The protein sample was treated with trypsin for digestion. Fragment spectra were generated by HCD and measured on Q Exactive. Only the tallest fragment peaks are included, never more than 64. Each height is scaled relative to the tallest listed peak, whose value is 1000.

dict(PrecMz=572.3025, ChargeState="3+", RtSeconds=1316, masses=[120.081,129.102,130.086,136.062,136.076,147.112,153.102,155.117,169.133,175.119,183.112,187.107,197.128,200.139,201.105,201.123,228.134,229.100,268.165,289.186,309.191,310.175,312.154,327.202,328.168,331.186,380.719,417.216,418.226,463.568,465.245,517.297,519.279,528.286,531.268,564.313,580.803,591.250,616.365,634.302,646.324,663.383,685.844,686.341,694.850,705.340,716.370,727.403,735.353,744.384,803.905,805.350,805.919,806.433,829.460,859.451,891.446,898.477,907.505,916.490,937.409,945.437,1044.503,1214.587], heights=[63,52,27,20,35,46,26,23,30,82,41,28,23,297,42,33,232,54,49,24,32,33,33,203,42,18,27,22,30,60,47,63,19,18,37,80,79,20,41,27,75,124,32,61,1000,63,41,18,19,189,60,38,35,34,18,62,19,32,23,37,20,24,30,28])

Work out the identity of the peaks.
y1 175.119; y7++ 417.216; y9++ 531.268; y10++ 580.803; y11++ 646.324; y12++ 694.850; y12+++ 463.568; y13++ 744.384; b2 228.134; b3 327.202; y8-NH3 945.437; y9-NH3 1044.503; y12-H2O++ 685.844; y12-NH3++ 686.341; b3-H2O 309.191; b3-NH3 310.175; a2 200.139; internal-VP-CO 169.133; internal-VP 197.128; internal-PM-CO 201.105; internal-PM 229.100; internal-VPM 328.168

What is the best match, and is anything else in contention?
NLVPMVVEQTSRGER (almost certain)